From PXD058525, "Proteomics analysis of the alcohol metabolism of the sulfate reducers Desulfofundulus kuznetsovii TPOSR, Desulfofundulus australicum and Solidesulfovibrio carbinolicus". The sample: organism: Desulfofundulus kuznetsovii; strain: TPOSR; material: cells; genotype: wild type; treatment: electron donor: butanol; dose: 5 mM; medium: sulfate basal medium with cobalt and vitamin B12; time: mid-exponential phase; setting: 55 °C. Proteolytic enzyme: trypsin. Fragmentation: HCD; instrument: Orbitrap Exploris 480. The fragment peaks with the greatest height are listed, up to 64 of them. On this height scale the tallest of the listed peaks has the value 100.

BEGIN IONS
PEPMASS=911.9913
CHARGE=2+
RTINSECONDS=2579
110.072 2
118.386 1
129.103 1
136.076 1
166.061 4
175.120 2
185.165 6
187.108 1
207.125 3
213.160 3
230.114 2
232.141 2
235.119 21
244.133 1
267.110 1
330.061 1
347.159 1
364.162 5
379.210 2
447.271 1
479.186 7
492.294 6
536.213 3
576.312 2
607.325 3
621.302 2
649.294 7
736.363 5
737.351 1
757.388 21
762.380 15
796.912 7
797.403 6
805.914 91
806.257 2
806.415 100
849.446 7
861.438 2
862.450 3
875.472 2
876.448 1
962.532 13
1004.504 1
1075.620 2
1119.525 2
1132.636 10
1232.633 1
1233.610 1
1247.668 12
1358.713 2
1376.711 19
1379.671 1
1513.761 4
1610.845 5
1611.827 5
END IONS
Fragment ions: 175.12 y1 | 232.14 y2 | 379.21 y3 | 492.29 y4 | 607.33 y5 | 736.36 y6 | 849.45 y7 | 962.53 y8 | 1075.62 y9 | 1132.64 y10 | 1247.67 y11 | 1376.71 y12 | 1513.76 y13 | 757.39 y13 2+ | 1610.85 y14 | 805.91 y14 2+ | 862.45 y15 2+ | 213.16 b2 | 447.27 b4 | 576.31 b5 | 861.44 b8 | 1358.71 y12-H2O | 796.91 y14-H2O 2+ | 797.40 y14-NH3 2+ | 185.17 a2 | 207.13 int PH-CO | 235.12 int PH | 267.11 int HE | 364.16 int PHE | 479.19 int PHED | 536.21 int PHEDG | 649.29 int PHEDGI | 110.07 imm. H | 806.42 y14 2+ M+1
Top candidate: VIPHEDGILLEDIFGR (0.70); else VIPHEDGLLLEDIFGR (0.30)
The sequence fits with Ile and with Leu.
Observed mass: 1821.968 Da